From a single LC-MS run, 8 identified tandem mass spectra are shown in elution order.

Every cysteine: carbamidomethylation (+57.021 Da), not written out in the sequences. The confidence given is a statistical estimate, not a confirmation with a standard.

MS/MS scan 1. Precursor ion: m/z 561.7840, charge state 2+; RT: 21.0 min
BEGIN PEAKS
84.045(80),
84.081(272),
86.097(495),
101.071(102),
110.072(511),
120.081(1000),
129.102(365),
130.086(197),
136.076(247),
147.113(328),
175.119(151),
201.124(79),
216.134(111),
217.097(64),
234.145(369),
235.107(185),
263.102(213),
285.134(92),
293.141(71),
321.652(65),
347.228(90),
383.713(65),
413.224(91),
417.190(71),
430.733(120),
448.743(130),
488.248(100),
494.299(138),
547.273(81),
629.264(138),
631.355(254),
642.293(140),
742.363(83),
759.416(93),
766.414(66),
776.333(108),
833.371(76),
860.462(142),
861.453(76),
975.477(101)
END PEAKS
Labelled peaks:
147.113 → y1 +K
234.145 → y2 +S
347.228 → y3 +I
494.299 → y4 +F
631.355 → y5 +H
759.416 → y6 +Q
860.462 → y7 +T
430.733 → y7^2
975.477 → y8 +D
488.248 → y8^2
263.102 → b2 +FD
629.264 → b5 +TQH
776.333 → b6 +F
129.102 → y1-H2O
130.086 → y1-NH3
216.134 → y2-H2O
235.107 → a2
201.124 → IS internal
285.134 → HF internal
84.045 → immonium Q-NH3
84.081 → immonium K-NH3
86.097 → immonium L/I
101.071 → immonium Q
110.072 → immonium H
120.081 → immonium F
Hits:
#1 FDTQHFISK [confident]
Modified residues: none
Theoretical neutral mass: 1121.5506 Da
Mass error: +2.6 ppm
Protein's organism: Homo sapiens

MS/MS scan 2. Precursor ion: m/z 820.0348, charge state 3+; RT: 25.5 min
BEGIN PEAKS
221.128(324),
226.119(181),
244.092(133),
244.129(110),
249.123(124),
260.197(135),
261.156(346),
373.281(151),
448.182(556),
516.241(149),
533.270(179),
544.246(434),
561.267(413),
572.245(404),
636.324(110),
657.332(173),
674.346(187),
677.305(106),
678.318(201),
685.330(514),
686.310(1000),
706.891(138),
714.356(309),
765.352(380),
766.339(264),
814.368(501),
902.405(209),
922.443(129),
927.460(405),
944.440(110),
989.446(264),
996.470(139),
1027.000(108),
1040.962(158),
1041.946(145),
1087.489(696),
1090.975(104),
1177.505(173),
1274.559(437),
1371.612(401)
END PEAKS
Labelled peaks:
261.156 → y2 +NK
678.318 → y6
765.352 → y7 +S
902.405 → y8 +H
989.446 → y9 +S
1177.505 → y11 +GM
1274.559 → y12 +P
1371.612 → y13 +P
686.310 → y13^2
1040.962 → y19^2
249.123 → b2 +TF
572.245 → b5 +EGH
685.330 → b6 +I
814.368 → b7 +E
927.460 → b8 +I
1087.489 → b9 +C
544.246 → b9^2
244.129 → y2-NH3
677.305 → y13-H2O^2
221.128 → a2
657.332 → a6
Hits:
#1 TFEGHIEICPPGMSHSACSVNK [confident]
Modified residues: only the fixed ones
Theoretical neutral mass: 2457.0875 Da
Mass error: -2.0 ppm
Protein's organism: Homo sapiens

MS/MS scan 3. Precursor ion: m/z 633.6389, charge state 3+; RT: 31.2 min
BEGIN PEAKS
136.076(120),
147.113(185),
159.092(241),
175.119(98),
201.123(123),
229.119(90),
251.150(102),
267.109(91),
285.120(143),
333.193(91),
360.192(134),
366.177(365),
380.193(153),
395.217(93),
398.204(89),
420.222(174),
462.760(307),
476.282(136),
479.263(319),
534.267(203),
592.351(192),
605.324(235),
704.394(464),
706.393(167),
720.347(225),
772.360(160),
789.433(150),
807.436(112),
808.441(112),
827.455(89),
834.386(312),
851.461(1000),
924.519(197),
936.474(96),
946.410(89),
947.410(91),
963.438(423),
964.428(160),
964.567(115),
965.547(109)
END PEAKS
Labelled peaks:
147.113 → y1 +K
333.193 → y2 +W
420.222 → y3 +S
534.267 → y4 +N
720.347 → y5 +W
834.386 → y6 +N
963.438 → y7 +E
229.119 → b2 +VE
366.177 → b3 +H
479.263 → b4 +I
592.351 → b5 +L
706.393 → b6 +N
807.436 → b7 +T
936.474 → b8 +E
946.410 → y7-NH3
789.433 → b7-H2O
395.217 → b7-H2O^2
201.123 → a2
251.150 → HI internal
267.109 → EH internal
380.193 → EHI internal
159.092 → immonium W
808.441 → b7 M+1
947.410 → y7-NH3 M+1
Hits:
#1 VEHILNTEENWNSWK [confident]
Modified residues: none
Theoretical neutral mass: 1897.8959 Da
Mass error: -0.5 ppm
Protein's organism: Homo sapiens

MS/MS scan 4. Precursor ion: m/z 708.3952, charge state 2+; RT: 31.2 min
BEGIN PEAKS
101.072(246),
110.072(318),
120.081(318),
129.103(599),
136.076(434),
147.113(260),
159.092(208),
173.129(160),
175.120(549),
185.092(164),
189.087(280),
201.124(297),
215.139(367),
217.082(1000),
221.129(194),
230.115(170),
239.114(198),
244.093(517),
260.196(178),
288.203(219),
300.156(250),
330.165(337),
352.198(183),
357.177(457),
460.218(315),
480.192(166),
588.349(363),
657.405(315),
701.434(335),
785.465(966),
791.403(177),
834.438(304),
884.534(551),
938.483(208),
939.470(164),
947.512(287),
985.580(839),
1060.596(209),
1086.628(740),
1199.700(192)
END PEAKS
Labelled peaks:
175.120 → y1 +R
288.203 → y2 +I
657.405 → y5 +QQL
785.465 → y6 +Q
884.534 → y7 +V
985.580 → y8 +T
1086.628 → y9 +T
1199.700 → y10 +L
217.082 → b2 +SE
330.165 → b3 +L
189.087 → a2
173.129 → TV-CO internal
201.124 → TV internal
215.139 → LT internal
101.072 → immonium Q
Hits:
#1 SELTTVQQQLIR [confident]
Modified residues: none
Theoretical neutral mass: 1414.7780 Da
Mass error: -1.5 ppm
Protein's organism: Homo sapiens

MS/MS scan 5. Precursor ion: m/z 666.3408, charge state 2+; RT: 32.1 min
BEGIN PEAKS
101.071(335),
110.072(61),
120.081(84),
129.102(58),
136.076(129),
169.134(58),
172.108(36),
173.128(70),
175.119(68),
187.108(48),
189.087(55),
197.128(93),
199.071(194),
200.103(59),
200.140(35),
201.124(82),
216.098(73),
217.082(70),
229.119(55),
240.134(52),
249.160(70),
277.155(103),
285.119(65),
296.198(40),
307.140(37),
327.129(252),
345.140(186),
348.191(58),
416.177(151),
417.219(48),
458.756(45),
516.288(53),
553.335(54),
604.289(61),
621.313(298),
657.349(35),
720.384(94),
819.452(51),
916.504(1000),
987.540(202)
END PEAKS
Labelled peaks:
175.119 → y1 +R
621.313 → y4 +PYW
720.384 → y5 +V
819.452 → y6 +V
916.504 → y7 +P
458.756 → y7^2
987.540 → y8 +A
217.082 → b2 +DT
345.140 → b3 +Q
416.177 → b4 +A
604.289 → y4-NH3
199.071 → b2-H2O
327.129 → b3-H2O
189.087 → a2
169.134 → PV-CO internal
172.108 → QA-CO internal
197.128 → PV internal
200.103 → QA internal
296.198 → PVV internal
101.071 → immonium Q
136.076 → immonium Y
Hits:
#1 DTQAPVVPYWR [confident]
Modified residues: none
Theoretical neutral mass: 1330.6670 Da
Mass error: +0.0 ppm
Protein's organism: Homo sapiens

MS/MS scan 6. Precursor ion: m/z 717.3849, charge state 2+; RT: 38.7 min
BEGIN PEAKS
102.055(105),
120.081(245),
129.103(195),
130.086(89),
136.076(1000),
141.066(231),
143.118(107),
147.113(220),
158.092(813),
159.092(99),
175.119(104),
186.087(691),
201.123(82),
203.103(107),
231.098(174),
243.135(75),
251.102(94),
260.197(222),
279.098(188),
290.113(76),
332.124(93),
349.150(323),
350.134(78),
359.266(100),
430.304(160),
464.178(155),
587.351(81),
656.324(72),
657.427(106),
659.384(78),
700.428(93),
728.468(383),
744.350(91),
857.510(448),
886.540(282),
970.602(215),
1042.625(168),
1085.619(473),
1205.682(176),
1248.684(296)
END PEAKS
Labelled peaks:
147.113 → y1 +K
260.197 → y2 +L
359.266 → y3 +V
430.304 → y4 +A
657.427 → y6 +NL
728.468 → y7 +A
857.510 → y8 +E
970.602 → y9 +L
1085.619 → y10 +D
1248.684 → y11 +Y
186.087 → b2 +NA
349.150 → b3 +Y
464.178 → b4 +D
129.103 → y1-H2O
130.086 → y1-NH3
332.124 → b3-NH3
158.092 → a2
243.135 → LE internal
251.102 → YD-CO internal
279.098 → YD internal
350.134 → AYD internal
102.055 → immonium E
136.076 → immonium Y
Hits:
#1 NAYDLEANLAVLK [confident]
Modified residues: none
Theoretical neutral mass: 1432.7562 Da
Mass error: -0.7 ppm
Protein's organism: Homo sapiens

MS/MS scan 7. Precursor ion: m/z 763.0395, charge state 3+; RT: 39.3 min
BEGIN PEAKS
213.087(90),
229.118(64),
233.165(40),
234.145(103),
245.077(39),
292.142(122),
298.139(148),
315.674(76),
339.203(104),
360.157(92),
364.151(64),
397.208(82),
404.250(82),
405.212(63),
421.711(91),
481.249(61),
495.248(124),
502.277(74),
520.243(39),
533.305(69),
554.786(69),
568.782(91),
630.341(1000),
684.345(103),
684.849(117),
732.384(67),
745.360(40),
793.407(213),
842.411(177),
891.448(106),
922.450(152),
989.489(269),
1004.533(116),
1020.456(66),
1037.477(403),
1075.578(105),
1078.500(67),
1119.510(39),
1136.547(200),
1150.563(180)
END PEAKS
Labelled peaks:
234.145 → y2 +SK
404.250 → y4 +AV
793.407 → y7 +YPE
397.208 → y7^2
922.450 → y8 +E
1037.477 → y9 +D
1150.563 → y10 +L
292.142 → b3 +PGH
502.277 → b5 +PL
630.341 → b6 +Q
315.674 → b6^2
842.411 → b8 +PD
421.711 → b8^2
989.489 → b9 +F
495.248 → b9^2
1136.547 → b10 +F
568.782 → b10^2
1020.456 → y9-NH3
1119.510 → b10-NH3
213.087 → PD internal
229.118 → LD internal
245.077 → DE internal
298.139 → PEA internal
339.203 → PLQ internal
360.157 → PDF internal
Hits:
#1 PGHPLQPDFFLDEYPEAVSK as its M+1 isotope [fairly confident]
Modified residues: none
Theoretical neutral mass: 2285.1004 Da
Protein's organism: Homo sapiens

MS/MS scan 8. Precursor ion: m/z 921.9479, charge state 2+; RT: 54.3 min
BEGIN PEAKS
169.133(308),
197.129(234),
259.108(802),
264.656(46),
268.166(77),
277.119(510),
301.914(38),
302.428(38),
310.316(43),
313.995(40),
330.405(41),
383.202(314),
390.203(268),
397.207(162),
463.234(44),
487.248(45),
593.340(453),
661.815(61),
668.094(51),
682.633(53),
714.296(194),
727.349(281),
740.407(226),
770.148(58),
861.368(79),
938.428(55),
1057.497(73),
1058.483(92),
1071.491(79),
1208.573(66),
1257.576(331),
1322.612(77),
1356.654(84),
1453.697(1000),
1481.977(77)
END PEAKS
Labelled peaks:
383.202 → y3 +HNL
593.340 → y5 +PI
740.407 → y6 +F
1057.497 → y9 +DSD
1257.576 → y11 +AE
1356.654 → y12 +V
1453.697 → y13 +P
727.349 → y13^2
277.119 → b2 +[Acetyl]-SF
390.203 → b3 +I
487.248 → b4 +P
259.108 → b2-H2O
169.133 → PV-CO internal
197.129 → PV internal
268.166 → PVA internal
397.207 → PVAE internal
Hits:
#1 [Acetyl]-SFIPVAEDSDFPIHNL [confident]
Modified residues: acetylation on the N-terminus
Theoretical neutral mass: 1841.8836 Da
Mass error: -1.3 ppm
Protein's organism: Homo sapiens

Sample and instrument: The sample was prepared from Homo sapiens. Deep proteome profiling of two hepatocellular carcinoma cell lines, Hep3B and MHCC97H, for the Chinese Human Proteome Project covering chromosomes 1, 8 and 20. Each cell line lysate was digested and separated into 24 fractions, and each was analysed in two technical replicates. Sample conditions: run type: fraction series; strain: Hep3B; material: cells; health: hepatocellular carcinoma; method: Q Exactive, data-dependent LC-MS/MS; fraction: fraction 6. Peptide fragmentation: HCD.